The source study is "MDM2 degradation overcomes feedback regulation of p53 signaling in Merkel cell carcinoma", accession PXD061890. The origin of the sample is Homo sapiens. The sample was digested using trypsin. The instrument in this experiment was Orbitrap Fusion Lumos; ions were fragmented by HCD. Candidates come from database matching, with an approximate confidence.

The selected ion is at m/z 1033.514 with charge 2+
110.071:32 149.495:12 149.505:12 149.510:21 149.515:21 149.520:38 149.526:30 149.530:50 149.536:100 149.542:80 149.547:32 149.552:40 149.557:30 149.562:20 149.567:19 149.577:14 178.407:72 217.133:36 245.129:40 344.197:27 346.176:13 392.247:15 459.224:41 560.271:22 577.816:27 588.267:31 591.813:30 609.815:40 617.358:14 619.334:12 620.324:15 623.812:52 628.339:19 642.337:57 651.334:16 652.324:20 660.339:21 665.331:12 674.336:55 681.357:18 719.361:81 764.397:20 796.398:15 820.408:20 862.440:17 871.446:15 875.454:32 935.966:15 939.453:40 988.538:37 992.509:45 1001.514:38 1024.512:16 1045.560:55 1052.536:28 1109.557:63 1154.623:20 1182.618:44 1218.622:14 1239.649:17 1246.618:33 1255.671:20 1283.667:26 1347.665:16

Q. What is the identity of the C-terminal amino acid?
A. It is leucine or isoleucine (L/I).

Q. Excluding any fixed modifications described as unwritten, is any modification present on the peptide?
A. Yes (a TMTpro tag on the N-terminus and oxidation on M2).

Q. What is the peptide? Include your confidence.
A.
* [TMTpro]-SM[Oxidation]AASGNLGHTPFVDEL (confident, 99%)

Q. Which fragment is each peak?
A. 719.361 y6, 1109.557 b9, 1045.560 b9-CH4SO, 674.336 b11^2+, 623.812 b10^2+, 1182.618 b10-CH4SO, 459.224 int(PFVD), 939.453 b7, 1001.514 p-CH4SO^2+, 988.538 b8-CH4SO, 1246.618 b10, 875.454 b7-CH4SO, 110.071 imm. H, 588.267 int(PFVDE), 1052.536 b8, 344.197 int(PFV), 1283.667 b11-CH4SO, 820.408 y7, 681.357 b4, 1024.512 p-H2O^2+, 1347.665 b11, 392.247 b1, 796.398 b13^2+, 1218.622 a10, 617.358 b4-CH4SO, 346.176 int(TPF), 665.331 b11-H2O^2+

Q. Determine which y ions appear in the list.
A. y6 and y7.

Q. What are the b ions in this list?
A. b1, b4, b7, b8, b9, b10, b11 and b13.

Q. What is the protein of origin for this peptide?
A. Cytochrome b-c1 complex subunit 2, mitochondrial (UQCRC2, P22695), residues 437 to 453.